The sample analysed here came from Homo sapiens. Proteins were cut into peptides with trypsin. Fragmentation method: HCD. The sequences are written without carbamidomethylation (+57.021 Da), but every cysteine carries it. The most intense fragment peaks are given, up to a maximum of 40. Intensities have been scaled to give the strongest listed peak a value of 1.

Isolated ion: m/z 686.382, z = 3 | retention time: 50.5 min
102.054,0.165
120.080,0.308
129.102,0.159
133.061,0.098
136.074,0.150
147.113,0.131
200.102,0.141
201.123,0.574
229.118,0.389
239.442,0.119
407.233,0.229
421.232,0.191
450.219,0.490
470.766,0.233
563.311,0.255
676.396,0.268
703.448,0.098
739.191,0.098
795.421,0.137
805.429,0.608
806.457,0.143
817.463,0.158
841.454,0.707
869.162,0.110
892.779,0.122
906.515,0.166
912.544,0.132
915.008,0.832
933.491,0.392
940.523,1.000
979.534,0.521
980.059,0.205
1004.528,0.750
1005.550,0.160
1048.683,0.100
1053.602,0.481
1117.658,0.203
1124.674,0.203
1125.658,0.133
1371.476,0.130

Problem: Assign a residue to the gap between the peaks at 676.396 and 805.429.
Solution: The distance between the peaks is 129.033, which fits the residue mass of glutamate (E), 129.043.

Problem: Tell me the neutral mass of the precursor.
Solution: Applying (m/z − 1.00728) × 3 yields 2056.124 Da.

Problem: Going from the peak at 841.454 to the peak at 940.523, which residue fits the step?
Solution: The step is 99.069; valine (V) has residue mass 99.068 and matches it.

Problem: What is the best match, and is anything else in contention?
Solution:
#1 VEGQSRALVIAQELLSSEK	very high

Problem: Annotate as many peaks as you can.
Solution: y1 (147.113), y4 (450.219), y5 (563.311), y6 (676.396), y7 (805.429), y8 (933.491), y9 (1004.528), y17++ (915.008), y18++ (979.534), b2 (229.118), b8 (841.454), b8++ (421.232), b9 (940.523), b9++ (470.766), b10 (1053.602), y1-H2O (129.102), a2 (201.123), int(AQ) (200.102), imm(E) (102.054)

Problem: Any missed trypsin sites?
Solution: 1 (after R6).